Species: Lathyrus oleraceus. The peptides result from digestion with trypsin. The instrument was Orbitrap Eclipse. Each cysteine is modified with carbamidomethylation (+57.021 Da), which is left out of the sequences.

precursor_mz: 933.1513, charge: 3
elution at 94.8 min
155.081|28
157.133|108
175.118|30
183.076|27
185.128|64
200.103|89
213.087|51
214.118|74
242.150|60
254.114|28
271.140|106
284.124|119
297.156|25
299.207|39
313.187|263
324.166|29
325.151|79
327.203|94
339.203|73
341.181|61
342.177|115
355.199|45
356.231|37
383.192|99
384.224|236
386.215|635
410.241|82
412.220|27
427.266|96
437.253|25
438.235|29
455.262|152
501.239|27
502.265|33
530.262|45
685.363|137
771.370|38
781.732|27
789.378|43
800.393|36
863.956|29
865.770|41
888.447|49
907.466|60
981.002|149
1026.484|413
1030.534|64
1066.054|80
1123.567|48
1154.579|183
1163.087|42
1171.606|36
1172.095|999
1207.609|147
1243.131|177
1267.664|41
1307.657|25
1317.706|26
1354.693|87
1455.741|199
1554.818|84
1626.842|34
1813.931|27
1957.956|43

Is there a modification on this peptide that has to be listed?
The answer is no.

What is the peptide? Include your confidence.
ALQAAPDAVFSTAVTSLKPEDALDPNR 0.99

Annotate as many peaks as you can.
a2 (157.133), y1 (175.118), b2 (185.128), int. QA (200.103), int. PD (213.087), int. LQ (242.150), int. QAA (271.140), int. APD (284.124), b3 (313.187), int. KPE (355.199), a4 (356.231), int. PDAV (383.192), b4 (384.224), y3 (386.215), a5 (427.266), b5-H2O (437.253), b5-NH3 (438.235), b5 (455.262), y4 (501.239), int. PDAVF (530.262), y6 (685.363), y7 (800.393), y16²⁺ (863.956), y17²⁺ (907.466), y18²⁺ (981.002), y9 (1026.484), y19²⁺ (1030.534), y20²⁺ (1066.054), y21²⁺ (1123.567), y10 (1154.579), y22-H2O²⁺ (1163.087), y22²⁺ (1172.095), y23²⁺ (1207.609), y24²⁺ (1243.131), y11 (1267.664), y12 (1354.693), y13 (1455.741), y14 (1554.818), b17-NH3 (1626.842), y17 (1813.931)

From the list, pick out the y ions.
y1, y3, y4, y6, y7, y9, y10, y11, y12, y13, y14, y16, y17, y18, y19, y20, y21, y22, y23 and y24.